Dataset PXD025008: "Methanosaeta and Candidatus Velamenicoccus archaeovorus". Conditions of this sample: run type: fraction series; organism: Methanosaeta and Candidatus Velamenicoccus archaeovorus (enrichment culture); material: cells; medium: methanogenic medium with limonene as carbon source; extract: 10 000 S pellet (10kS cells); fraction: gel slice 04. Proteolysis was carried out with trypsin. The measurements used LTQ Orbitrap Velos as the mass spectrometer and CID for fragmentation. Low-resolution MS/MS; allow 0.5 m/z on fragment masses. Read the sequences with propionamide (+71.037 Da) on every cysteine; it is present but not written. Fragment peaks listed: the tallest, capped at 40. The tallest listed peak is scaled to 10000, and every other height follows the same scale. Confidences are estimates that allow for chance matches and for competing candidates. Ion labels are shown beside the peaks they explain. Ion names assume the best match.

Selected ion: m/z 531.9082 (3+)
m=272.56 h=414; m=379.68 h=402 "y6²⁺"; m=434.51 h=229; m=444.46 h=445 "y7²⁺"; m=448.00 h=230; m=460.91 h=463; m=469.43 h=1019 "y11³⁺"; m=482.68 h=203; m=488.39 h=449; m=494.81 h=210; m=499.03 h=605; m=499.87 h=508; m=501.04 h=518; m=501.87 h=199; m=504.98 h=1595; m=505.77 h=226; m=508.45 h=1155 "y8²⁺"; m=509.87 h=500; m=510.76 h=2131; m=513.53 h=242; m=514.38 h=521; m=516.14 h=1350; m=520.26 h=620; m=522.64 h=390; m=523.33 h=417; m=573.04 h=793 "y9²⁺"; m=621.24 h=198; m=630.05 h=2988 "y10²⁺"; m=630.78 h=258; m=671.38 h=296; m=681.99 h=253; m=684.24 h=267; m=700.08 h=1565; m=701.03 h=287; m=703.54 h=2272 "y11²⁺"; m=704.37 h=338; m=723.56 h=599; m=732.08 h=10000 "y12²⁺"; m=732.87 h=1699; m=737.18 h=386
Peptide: MGM[Oxidation]NEQEVDNVRR
Match probability: 95%
PTMs: oxidation on M3; Monoisotopic mass: 1592.7035 Da; Error: -0.5 ppm; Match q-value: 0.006